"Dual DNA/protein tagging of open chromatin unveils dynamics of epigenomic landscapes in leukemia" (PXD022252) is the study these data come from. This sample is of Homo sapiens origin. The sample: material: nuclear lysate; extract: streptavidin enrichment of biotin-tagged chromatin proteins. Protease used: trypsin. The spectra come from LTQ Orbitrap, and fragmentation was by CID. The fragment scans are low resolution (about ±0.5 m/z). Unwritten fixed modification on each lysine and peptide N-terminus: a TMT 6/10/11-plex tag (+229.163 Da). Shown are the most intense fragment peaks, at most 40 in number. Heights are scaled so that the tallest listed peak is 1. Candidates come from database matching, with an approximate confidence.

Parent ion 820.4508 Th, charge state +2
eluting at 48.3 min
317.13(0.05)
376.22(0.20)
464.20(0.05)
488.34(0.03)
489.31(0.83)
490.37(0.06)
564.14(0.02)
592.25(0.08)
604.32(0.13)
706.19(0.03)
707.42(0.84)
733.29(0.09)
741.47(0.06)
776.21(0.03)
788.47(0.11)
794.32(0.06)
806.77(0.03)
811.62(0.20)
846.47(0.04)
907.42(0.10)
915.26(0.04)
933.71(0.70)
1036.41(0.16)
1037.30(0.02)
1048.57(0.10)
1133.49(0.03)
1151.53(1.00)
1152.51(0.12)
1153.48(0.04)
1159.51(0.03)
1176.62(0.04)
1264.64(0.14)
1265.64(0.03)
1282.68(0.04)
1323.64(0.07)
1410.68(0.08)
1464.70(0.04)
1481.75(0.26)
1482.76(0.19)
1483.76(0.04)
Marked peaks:
b8 1151.53
b4 707.42
y2 489.31
y6 933.71
y1 376.22
prec-H2O^2+ 811.62
b7 1036.41
b9 1264.64
y3 604.32
b8 isotope 1152.51
y7 1048.57
b6 907.42
y4 733.29
b3 592.25
y9 1323.64
y2 isotope 490.37
b5 794.32
b2 464.20
b1 317.13
y5 846.47
y8 1176.62
b5-H2O 776.21
b8-H2O 1133.49
y8-NH3 1159.51
b9 isotope 1265.64
a3 564.14
b7 isotope 1037.30
Candidate peptides: {"SFQDSLEDIK": 0.99}
Molecular formula: C67[13C]8H120N14[15N]2O24 | Intensity explained: 84% | Protein: Shugoshin 1 (SGO1, Q5FBB7)